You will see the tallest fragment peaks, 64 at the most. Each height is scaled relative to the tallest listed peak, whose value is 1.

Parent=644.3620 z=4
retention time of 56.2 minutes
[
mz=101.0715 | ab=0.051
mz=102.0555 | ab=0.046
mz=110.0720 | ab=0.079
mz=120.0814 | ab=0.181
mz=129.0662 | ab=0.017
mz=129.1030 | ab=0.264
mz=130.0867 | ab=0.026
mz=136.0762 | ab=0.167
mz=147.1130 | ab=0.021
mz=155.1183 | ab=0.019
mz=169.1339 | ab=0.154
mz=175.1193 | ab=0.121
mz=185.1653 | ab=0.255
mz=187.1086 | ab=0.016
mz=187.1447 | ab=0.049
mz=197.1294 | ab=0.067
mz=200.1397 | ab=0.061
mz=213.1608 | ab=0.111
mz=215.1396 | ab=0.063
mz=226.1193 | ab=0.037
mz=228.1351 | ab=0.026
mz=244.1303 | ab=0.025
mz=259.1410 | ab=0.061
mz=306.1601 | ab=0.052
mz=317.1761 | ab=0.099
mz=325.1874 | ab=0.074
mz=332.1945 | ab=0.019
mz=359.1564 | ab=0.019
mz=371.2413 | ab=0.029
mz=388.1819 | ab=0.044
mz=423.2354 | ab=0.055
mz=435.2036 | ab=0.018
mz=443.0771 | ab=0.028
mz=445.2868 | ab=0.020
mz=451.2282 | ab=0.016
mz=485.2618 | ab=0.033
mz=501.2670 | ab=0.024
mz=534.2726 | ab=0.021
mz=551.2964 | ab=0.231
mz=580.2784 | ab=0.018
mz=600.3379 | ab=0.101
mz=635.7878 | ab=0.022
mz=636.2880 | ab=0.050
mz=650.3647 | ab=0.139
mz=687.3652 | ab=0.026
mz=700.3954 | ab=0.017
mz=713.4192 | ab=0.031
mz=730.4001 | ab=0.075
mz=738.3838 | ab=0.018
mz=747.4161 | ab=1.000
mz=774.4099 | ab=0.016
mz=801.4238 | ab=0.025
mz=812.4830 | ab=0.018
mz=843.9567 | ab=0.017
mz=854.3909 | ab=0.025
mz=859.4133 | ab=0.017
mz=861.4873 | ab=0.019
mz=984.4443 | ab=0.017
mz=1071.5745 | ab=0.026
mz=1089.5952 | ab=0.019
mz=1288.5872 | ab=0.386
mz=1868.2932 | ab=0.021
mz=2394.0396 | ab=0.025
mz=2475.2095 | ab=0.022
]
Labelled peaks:
- y1, 175.12
- y3, 423.24
- y4, 551.30
- y5, 650.36
- y6, 747.42
- b2, 213.16
- b6, 600.34
- b7, 713.42
- b8, 812.48
- b11, 1071.57
- b14 2+, 700.40
- b16 2+, 801.42
- y2-NH3, 259.14
- y4-NH3, 534.27
- y5-NH3 2+, 317.18
- a2, 185.17
- int(PV-CO), 169.13
- int(VS), 187.11
- int(PV), 197.13
- int(VQ-CO), 200.14
- int(VQ), 228.14
- int(DK), 244.13
- int(PVQ), 325.19
- int(VSGD), 359.16
- int(SGDK), 388.18
- Imm-Q, 101.07
- Imm-F, 120.08
Suggested sequence: IVSGDKIVSGDKISDSIIPVQFTR [99%]
Mods: none
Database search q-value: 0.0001
Observed mass: 2573.419 Da

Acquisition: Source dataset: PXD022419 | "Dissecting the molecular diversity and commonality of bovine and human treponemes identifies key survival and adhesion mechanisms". The sample: material: cell pellet. Proteolysis was carried out with trypsin. Instrument used: Q Exactive.